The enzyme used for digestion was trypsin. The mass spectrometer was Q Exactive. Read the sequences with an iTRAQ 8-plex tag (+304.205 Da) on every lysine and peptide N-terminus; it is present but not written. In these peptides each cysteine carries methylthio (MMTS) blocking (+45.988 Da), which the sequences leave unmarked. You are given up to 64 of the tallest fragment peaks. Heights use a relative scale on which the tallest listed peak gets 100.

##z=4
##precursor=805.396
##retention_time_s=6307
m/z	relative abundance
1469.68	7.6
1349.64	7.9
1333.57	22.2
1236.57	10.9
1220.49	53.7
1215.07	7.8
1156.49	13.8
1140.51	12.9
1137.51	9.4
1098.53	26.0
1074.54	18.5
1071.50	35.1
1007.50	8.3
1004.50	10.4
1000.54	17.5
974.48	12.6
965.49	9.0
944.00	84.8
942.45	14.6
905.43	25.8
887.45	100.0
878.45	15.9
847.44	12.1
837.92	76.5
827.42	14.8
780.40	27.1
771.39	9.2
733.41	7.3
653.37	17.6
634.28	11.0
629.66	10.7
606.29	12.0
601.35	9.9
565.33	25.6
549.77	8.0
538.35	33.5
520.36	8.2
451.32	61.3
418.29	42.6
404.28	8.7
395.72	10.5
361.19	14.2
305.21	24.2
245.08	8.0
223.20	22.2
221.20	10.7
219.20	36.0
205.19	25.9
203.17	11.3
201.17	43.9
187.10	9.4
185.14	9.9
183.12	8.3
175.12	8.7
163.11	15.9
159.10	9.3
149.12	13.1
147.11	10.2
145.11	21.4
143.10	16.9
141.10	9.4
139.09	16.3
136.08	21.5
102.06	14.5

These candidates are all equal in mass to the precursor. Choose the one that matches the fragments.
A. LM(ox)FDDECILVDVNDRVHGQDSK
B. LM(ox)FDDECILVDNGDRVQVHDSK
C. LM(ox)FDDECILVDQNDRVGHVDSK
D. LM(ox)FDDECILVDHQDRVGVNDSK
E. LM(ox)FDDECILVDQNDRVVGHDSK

LM(ox)FDDECILVDQNDRVVGHDSK (E). Matched b and y ions: 11 for A, 13 for B, 12 for C, 11 for D and 15 for E.

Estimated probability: 0.99
Identified fragments: 451.32 is y1; 1220.49 is b7; 418.29 is b1; 1071.50 is b6; 538.35 is y2; 565.33 is b2; 305.21 is tag ion; 1333.57 is b8; 1074.54 is y16++; 653.37 is y3; 878.45 is y13-NH3++; 827.42 is b4; 942.45 is b5; 1156.49 is b7-CH4SO; 847.44 is y5; 395.72 is y4++; 601.35 is y8++; 771.39 is y11-NH3++; 1007.50 is b6-CH4SO; 1215.07 is b18++